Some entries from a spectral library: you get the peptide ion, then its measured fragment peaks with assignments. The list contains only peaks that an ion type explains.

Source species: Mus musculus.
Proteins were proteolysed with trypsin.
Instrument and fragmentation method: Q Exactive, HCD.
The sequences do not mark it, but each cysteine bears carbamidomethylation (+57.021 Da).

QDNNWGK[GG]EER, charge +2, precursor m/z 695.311
101.07	12	a(1)
159.09	16	W immonium
175.12	27	y(1)
226.08	7	b(2)-H2O
227.07	5	b(2)-NH3
229.09	4	internal-NN
244.09	6	b(2)
304.16	20	y(2)
341.11	4	b(3)-NH3
358.14	4	b(3)
433.20	36	y(3)
455.15	16	b(4)-NH3
459.72	4	y(6) 2+
641.23	13	b(5)-NH3
675.35	19	y(4)
686.30	62	precursor-H2O 2+
732.36	100	y(5)
918.44	46	y(6)
1032.48	14	y(7)
1146.52	19	y(8)
Chance of being right: 0.99

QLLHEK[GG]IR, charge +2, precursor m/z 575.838
84.04	3	E-H2O immonium
86.10	18	L/I immonium
101.07	2	a(1)
110.07	18	H immonium
175.12	10	y(1)
214.15	20	a(2)
224.14	13	b(2)-H2O
242.15	12	b(2)
251.15	2	internal-LH
288.20	3	y(2)
337.22	5	b(3)-H2O
355.23	4	b(3)
398.72	43	y(5) 2+
455.27	16	y(6) 2+
475.27	5	b(4)-NH3
511.81	3	y(7) 2+
530.34	16	y(3)
566.83	78	precursor-H2O 2+
567.33	100	precursor-NH3 2+
659.38	30	y(4)
796.44	36	y(5)
909.53	25	y(6)
Chance of being right: 0.99